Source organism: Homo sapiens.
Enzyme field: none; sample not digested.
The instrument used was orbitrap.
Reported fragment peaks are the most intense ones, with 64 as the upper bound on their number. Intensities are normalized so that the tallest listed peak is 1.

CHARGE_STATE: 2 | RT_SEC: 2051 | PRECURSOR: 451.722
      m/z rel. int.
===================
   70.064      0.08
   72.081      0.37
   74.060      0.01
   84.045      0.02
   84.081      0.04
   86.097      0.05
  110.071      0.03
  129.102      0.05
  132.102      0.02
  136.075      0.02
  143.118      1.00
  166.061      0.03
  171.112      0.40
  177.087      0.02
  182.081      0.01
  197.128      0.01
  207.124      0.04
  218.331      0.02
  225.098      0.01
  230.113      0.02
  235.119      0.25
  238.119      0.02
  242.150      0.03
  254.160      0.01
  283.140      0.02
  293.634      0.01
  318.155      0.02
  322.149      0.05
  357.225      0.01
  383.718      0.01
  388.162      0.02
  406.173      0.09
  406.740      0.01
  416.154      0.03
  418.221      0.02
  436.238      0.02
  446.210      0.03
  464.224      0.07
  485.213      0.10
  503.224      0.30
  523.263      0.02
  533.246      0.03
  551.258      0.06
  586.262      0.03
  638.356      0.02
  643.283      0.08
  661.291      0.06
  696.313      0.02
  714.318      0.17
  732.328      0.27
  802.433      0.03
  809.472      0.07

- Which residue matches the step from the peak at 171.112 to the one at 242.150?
  It works out to 71.038, which fits alanine (A) (residue mass 71.037).

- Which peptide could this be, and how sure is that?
  1. AVAGTPHSY, probability 0.99

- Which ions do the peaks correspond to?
  a2 143.118; b2 171.112; V immonium 72.081; y4 503.224; y7 732.328; internal-PH 235.119; y7-H2O 714.318; y4-H2O 485.213; y3 406.173; P immonium 70.064; y6-H2O 643.283; y6 661.291; internal-PHS 322.149; internal-PH-CO 207.124; H immonium 110.071; b3 242.150; y5-H2O 586.262; y3-H2O 388.162; internal-AGT 230.113; Y immonium 136.075; internal-HS 225.098; y1 182.081; y5-H2O^2 293.634; T immonium 74.060